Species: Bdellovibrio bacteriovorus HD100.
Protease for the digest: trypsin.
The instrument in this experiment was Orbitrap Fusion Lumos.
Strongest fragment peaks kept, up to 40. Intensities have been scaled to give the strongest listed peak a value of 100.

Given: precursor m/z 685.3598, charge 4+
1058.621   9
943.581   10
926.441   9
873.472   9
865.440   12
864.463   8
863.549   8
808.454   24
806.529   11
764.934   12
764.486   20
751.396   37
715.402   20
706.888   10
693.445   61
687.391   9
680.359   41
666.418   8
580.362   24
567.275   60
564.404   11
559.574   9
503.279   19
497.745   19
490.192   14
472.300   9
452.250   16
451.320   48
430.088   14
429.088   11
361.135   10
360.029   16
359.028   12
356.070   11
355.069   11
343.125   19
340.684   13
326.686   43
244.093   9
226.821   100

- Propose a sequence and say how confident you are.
  [TMTpro]-M[Oxidation]DIANEESVNSAVDHILEK[TMTpro]
Est. probability: 99%
Next best: none in contention

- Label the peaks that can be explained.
  y1 at 451.320; y2 at 580.362; y3 at 693.445; y4 at 806.529; y5 at 943.581; y5²⁺ at 472.300; y6 at 1058.621; y10²⁺ at 715.402; y11²⁺ at 764.934; y12²⁺ at 808.454; b1 at 452.250; b2 at 567.275; b3 at 680.359; b4 at 751.396; b5 at 865.440; y10-NH3²⁺ at 706.888; y13-NH3²⁺ at 864.463; b2-CH4SO at 503.279; int(NE) at 244.093

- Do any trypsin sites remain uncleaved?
  None present.

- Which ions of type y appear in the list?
  y1, y2, y3, y4, y5, y6, y10, y11 and y12.

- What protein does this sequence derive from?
  3-oxoacyl-[acyl-carrier-protein] reductase (B9G79_09045, A0A1Z3N8A1), residues 63 to 81.